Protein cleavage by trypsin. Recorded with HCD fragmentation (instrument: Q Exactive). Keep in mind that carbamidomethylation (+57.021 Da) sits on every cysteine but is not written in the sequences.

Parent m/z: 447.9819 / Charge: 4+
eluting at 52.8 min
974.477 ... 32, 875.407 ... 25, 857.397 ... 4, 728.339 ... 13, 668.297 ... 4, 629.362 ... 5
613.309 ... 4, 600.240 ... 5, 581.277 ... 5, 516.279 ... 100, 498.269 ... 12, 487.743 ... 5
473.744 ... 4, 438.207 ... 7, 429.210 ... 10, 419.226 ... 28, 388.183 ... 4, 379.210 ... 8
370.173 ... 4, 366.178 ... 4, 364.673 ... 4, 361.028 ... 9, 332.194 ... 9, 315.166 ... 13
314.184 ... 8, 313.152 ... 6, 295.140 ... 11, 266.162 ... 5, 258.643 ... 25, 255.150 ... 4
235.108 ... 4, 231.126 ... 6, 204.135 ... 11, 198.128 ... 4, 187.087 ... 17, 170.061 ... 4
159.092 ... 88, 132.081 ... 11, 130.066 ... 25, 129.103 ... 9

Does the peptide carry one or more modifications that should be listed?
No, none.

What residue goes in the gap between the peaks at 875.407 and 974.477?
That is a gap of 99.070, so it matches valine (V) (residue mass 99.068).

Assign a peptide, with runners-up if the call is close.
KHEFADFVWLPSQGK (prob. 99%)

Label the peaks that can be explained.
y1-H2O 129.103
W immonium 159.092
y2 204.135
y5 2+ 258.643
b2 266.162
internal PSQ-H2O 295.140
internal PSQ 313.152
y3-H2O 314.184
y3-NH3 315.166
y3 332.194
b6 2+ 364.673
internal PSQG 370.173
y4 419.226
b7 2+ 438.207
b8 2+ 487.743
y5-H2O 498.269
y5 516.279
b5 613.309
y6 629.362
b6 728.339
b7-H2O 857.397
b7 875.407
b8 974.477

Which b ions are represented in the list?
b2, b5, b6, b7 and b8.

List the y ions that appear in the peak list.
y2, y3, y4, y5 and y6.

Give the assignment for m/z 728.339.
That peak, m/z 728.339, is b6: the first 6 residues (KHEFAD), charge 1+.